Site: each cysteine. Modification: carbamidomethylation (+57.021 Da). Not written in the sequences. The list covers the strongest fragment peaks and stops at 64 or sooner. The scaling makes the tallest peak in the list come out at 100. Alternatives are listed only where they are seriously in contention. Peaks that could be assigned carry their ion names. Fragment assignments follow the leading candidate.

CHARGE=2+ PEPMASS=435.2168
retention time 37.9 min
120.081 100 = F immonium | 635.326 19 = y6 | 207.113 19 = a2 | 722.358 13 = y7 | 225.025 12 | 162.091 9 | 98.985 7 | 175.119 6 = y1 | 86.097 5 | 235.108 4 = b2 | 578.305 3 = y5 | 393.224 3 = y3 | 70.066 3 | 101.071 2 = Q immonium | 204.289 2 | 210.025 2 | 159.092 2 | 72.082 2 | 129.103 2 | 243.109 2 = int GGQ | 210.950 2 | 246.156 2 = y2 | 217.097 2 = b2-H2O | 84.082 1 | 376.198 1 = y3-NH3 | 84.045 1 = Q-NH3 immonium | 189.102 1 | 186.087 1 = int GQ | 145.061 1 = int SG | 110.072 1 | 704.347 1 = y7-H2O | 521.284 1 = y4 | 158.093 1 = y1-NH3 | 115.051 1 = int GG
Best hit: FSGGQFAR
Probability: 99%
Runners-up: none close
Chemical formula: C39H56N12O11 | Theoretical neutral mass: 868.4192 Da | Precursor mass error: -0.1 ppm | Intensity explained: 78% | Bond coverage: 7 of 7 | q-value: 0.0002 | Neutral mass: 868.419 Da

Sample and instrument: Proteolysis: trypsin. MS/MS acquired on Q Exactive.